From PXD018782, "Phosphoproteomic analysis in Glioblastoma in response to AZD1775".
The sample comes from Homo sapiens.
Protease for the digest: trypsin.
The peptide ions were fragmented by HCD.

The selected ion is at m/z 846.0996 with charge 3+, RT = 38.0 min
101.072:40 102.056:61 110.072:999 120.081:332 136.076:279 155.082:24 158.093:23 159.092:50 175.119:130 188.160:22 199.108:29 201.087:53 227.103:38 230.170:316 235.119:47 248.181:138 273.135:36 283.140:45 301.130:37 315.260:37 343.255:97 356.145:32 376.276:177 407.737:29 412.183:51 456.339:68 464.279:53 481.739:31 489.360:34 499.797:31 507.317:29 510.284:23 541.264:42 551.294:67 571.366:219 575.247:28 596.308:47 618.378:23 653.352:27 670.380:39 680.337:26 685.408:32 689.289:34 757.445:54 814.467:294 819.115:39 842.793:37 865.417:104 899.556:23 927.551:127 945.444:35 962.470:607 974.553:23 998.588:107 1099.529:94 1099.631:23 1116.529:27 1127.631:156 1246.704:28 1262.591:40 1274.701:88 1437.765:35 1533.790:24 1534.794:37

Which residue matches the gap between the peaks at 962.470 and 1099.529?
The observed gap, 137.059, agrees with the residue mass of histidine (H), 137.059.

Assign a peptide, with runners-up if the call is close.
{"[+229.1629]-LIDWGLAEFYHPGQEYNVR": 0.99}

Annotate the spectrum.
101.072: immonium Q, 102.056: immonium E, 110.072: immonium H, 120.081: immonium F, 136.076: immonium Y, 155.082: internal PG, 158.093: y1-NH3, 159.092: immonium W, 175.119: y1, 201.087: internal AE, 230.170: intact tag, 235.119: internal HP, 273.135: internal YH-CO, 283.140: internal PGQ, 301.130: internal YH, 315.260: a1, 343.255: b1, 412.183: internal PGQE, 456.339: b2, 481.739: y8 2+, 541.264: y9-H2O 2+, 551.294: y4, 571.366: b3, 575.247: internal PGQEY, 680.337: y5, 689.289: internal PGQEYN, 757.445: b4, 814.467: b5, 865.417: y7, 899.556: a6, 927.551: b6, 945.444: y8-NH3, 962.470: y8, 998.588: b7, 1099.529: y9, 1099.631: a8, 1127.631: b8, 1246.704: a9, 1262.591: y10, 1274.701: b9, 1437.765: b10

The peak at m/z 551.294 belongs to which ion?
m/z 551.294 is labelled y4, which refers to the last 4 residues (YNVR), charge 1+.

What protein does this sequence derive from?
Casein kinase II subunit alpha (CSNK2A1, P68400), residues 173 to 191; it is shared, with other genes numbering 1.